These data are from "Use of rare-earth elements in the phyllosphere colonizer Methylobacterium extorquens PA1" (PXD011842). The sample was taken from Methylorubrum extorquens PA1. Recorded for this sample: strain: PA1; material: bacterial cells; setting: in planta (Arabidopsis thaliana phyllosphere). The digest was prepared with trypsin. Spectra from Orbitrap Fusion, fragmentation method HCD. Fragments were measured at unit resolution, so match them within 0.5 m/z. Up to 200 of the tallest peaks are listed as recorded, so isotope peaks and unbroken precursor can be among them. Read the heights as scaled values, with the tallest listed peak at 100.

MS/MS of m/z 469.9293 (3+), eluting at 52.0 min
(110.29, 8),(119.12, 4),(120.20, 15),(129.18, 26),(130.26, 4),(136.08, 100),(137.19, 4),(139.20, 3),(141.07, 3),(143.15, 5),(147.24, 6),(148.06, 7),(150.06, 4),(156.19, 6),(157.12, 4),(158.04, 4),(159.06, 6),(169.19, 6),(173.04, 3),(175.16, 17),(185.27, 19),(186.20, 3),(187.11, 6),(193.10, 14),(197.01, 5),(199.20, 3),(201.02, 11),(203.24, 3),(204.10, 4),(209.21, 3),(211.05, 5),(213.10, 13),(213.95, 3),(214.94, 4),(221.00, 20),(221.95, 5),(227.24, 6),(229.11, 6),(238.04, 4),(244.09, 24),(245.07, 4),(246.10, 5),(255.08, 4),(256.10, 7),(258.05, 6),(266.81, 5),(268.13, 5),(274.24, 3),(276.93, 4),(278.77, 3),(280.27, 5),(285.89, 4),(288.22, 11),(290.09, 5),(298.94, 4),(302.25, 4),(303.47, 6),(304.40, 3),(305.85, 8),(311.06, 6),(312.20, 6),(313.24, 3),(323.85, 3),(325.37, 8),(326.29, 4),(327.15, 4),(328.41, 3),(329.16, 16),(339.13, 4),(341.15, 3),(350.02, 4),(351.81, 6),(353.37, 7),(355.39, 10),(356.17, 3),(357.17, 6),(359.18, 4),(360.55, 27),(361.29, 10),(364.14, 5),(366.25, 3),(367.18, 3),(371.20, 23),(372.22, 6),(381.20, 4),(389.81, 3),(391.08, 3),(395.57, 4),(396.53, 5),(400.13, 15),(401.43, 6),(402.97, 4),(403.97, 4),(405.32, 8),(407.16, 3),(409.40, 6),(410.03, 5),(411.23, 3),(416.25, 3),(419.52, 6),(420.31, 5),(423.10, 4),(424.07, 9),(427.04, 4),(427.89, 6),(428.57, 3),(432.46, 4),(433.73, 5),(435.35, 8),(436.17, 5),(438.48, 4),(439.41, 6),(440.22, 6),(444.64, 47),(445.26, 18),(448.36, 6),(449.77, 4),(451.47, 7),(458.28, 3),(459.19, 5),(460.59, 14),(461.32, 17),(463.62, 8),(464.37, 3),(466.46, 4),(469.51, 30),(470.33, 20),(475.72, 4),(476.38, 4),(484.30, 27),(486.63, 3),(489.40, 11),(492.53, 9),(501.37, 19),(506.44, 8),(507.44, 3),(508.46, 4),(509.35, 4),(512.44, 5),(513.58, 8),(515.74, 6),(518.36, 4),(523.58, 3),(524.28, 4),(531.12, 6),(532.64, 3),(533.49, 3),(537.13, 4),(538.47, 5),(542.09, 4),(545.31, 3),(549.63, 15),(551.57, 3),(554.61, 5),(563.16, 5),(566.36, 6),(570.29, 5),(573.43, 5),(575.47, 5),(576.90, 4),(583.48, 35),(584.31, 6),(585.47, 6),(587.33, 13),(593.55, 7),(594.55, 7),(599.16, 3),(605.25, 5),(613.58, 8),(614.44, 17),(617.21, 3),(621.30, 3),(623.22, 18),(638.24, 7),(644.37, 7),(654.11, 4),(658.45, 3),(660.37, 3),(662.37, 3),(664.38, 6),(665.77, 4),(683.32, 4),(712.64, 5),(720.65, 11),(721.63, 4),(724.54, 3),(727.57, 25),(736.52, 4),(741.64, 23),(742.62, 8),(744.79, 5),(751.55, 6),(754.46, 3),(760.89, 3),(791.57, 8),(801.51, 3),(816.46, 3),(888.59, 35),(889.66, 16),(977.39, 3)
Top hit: YGEGLPAHVLPVR, firm, 99%
Modified residues: none; Chemical formula: C65H102N18O17; Calculated monoisotopic mass: 1406.7670 Da; Backbone bonds with an ion: 10 of 12; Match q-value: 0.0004; Neutral mass: 1406.766 Da
Explained peaks:
136.08,Imm-Y
444.64,y8^2+
888.59,y8
583.48,y5
484.30,y4
371.20,y3
221.00,b2
501.37,y9^2+
623.22,y12^2+
175.16,y1
889.66,y8 M+1
193.10,a2
791.57,y7
584.31,y5 M+1
372.22,y3 M+1
274.24,y2
407.16,b4